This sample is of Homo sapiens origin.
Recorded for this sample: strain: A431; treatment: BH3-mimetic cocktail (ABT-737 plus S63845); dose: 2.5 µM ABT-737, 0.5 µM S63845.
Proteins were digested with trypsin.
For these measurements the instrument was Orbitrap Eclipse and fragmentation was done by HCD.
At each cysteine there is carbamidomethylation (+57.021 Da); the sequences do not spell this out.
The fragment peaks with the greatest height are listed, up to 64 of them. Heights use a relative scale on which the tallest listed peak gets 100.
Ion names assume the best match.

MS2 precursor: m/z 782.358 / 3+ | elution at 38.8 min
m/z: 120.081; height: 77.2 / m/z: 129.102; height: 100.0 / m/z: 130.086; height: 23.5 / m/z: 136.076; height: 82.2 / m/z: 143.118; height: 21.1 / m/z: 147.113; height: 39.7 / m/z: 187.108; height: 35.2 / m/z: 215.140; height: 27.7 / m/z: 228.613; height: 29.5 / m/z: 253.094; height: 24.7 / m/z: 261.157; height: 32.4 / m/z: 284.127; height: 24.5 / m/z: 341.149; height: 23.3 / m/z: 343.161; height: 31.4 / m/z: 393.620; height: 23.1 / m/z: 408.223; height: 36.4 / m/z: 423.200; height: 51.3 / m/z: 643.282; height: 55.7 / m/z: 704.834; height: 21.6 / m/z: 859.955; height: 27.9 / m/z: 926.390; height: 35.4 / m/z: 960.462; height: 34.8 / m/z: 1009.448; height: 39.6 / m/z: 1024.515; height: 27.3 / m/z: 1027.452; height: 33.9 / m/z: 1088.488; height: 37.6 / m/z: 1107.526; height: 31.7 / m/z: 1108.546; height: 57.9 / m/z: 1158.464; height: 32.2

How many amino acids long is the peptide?
20 residues.

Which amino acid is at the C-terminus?
It is lysine (K).

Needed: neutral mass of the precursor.
Computed: 2344.052 Da. Method: (m/z − 1.00728) × 3.

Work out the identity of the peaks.
- 129.102: y1-H2O
- 136.076: imm Y
- 120.081: imm F
- 643.282: b6
- 423.200: b4
- 147.113: y1
- 1009.448: b10-H2O
- 1088.488: y8
- 408.223: y3
- 926.390: b9
- 960.462: y7
- 1027.452: b10
- 261.157: y2
- 1024.515: y8-CH4SO
- 253.094: b2
- 130.086: y1-NH3
- 341.149: int(GPAD)

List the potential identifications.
{"HDAVYGPADTMVQYM[Oxidation]ELFNK": "probable"}

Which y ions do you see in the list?
y1, y2, y3, y7 and y8.